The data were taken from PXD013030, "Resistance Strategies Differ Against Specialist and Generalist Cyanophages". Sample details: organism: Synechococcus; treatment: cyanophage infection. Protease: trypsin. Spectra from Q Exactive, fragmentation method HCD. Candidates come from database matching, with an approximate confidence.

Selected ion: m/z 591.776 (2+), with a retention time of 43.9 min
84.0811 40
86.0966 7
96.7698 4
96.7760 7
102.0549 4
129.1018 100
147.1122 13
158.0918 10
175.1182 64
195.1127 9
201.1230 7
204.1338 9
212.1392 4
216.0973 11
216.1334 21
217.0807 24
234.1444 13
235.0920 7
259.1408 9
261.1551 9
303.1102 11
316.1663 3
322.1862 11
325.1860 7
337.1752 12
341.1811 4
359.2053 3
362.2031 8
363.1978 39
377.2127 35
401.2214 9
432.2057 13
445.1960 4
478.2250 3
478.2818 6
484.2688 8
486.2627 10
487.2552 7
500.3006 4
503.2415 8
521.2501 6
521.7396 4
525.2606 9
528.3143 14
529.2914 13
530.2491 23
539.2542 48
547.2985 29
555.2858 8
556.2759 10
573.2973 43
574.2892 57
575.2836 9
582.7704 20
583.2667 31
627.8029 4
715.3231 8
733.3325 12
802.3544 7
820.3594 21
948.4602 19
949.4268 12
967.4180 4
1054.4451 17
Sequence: KSATDETSKES - secure, 99%
Formula: C46H79N13O23 | Matched intensity: 33% | Bonds covered: 7 of 10 | Measured neutral mass: 1181.537 Da | Residues whose order the peaks leave open: A3-D5, E6-T7
What each peak is: 235.09 = y2; 967.42 = y9; 1054.45 = y10; 216.13 = b2; 503.24 = b5; 733.33 = b7; 820.36 = b8; 948.46 = b9; 539.25 = b10²⁺; 217.08 = y2-H2O; 432.21 = y4-H2O; 715.32 = b7-H2O; 802.35 = b8-H2O; 530.25 = b10-H2O²⁺; 582.77 = parent-H2O²⁺; 583.27 = parent-NH3²⁺; 84.08 = K-NH3 immonium; 102.05 = E immonium